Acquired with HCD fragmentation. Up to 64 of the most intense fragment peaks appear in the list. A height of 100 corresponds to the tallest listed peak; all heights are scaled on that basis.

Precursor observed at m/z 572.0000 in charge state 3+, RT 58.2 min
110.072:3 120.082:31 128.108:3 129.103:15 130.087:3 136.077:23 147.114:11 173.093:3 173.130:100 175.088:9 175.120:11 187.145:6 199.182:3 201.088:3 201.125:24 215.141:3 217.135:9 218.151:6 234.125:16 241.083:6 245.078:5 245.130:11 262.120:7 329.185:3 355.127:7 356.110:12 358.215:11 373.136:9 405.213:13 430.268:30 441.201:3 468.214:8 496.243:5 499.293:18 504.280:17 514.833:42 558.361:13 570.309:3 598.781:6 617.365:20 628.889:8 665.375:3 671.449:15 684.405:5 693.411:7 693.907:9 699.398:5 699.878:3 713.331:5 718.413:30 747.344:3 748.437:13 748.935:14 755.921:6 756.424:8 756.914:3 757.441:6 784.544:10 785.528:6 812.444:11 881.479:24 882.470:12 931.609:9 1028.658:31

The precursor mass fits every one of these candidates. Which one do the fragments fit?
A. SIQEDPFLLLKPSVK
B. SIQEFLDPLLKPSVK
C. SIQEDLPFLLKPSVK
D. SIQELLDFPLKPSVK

C

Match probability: 99%
Peaks accounted for: 120.082 imm(F); 129.103 y1-H2O; 130.087 y1-NH3; 147.114 y1; 173.130 a2; 201.125 b2; 217.135 int. PF-CO; 245.078 int. ED; 245.130 int. PF; 329.185 b3; 355.127 int. QED-H2O; 358.215 int. LPF; 373.136 int. QED; 430.268 y4; 441.201 b4-NH3; 514.833 y9^2; 558.361 y5; 628.889 y11^2; 671.449 y6; 684.405 y12-H2O^2; 693.411 y12^2; 693.907 y12^2 iso1; 748.437 y13-H2O^2; 748.935 y13-H2O^2 iso1; 757.441 y13^2; 931.609 y8; 1028.658 y9